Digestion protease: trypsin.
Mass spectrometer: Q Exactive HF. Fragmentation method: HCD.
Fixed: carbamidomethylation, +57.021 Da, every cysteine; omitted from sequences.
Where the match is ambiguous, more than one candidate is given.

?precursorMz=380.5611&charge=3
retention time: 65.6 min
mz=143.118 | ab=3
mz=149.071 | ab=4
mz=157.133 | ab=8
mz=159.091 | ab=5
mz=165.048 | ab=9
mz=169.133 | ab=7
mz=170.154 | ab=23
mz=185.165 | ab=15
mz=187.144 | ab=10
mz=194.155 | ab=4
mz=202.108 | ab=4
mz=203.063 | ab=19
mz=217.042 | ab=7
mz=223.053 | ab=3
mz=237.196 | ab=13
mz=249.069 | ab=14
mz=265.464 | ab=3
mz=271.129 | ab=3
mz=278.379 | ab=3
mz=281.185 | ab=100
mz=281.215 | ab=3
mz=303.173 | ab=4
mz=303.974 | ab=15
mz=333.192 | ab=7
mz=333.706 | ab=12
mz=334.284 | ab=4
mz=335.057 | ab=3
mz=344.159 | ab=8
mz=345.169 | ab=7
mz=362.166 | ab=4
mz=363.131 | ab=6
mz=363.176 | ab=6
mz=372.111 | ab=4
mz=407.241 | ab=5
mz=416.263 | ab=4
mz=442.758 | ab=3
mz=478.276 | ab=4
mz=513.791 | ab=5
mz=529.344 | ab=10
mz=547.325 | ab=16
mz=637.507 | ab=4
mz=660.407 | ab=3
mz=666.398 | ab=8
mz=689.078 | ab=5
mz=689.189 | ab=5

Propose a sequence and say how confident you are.
LAAAFHLLQR [0.99]

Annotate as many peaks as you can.
303.173,y2
416.263,y3
529.344,y4
666.398,y5
333.706,y5^2
407.241,y6^2
442.758,y7^2
478.276,y8^2
513.791,y9^2
157.133,a2